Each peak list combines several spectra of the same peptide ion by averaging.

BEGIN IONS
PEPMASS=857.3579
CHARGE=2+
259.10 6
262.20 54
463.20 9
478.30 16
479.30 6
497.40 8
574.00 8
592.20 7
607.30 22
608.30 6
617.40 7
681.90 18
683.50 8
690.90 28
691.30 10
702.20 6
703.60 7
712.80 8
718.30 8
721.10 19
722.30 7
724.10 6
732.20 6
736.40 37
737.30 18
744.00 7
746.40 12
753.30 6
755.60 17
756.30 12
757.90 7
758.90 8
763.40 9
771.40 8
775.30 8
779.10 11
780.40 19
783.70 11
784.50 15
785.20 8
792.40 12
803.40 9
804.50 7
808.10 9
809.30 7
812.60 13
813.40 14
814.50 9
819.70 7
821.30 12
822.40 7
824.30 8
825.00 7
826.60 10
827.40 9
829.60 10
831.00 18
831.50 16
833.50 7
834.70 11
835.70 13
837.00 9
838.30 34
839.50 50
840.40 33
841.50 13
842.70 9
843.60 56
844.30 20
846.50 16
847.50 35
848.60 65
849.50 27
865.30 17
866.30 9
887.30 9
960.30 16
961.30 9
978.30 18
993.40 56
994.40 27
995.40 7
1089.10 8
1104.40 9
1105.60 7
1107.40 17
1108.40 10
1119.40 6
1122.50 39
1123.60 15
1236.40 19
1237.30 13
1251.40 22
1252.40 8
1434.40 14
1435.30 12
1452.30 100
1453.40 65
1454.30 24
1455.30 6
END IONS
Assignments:
262.20 y2
478.30 y4
607.30 y5
736.40 y6
865.30 y7
993.40 y8
497.40 y8++
1122.50 y9
1251.40 y10
690.90 y11++
463.20 b4
592.20 b5
721.10 b6
978.30 b8
1107.40 b9
1236.40 b10
1452.30 b12
1104.40 y9-H2O
617.40 y10-H2O++
960.30 b8-H2O
1434.40 b12-H2O
848.60 precursor-H2O++
479.30 y4 iso1
608.30 y5 iso1
737.30 y6 iso1
866.30 y7 iso1
994.40 y8 iso1
1105.60 y9-H2O iso1
1108.40 b9 iso1
1123.60 y9 iso1
1237.30 b10 iso1
1252.40 y10 iso1
1435.30 b12-H2O iso1
1453.40 b12 iso1
Candidate sequences:
- FGEEEEKEEETDSR	near certain
Mods: none | Explained intensity: 49% | Backbone bonds with an ion: 9 of 13

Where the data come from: The origin of the sample is Rattus norvegicus. Ions fragmented via CID. Fragment tolerance: 0.5 m/z.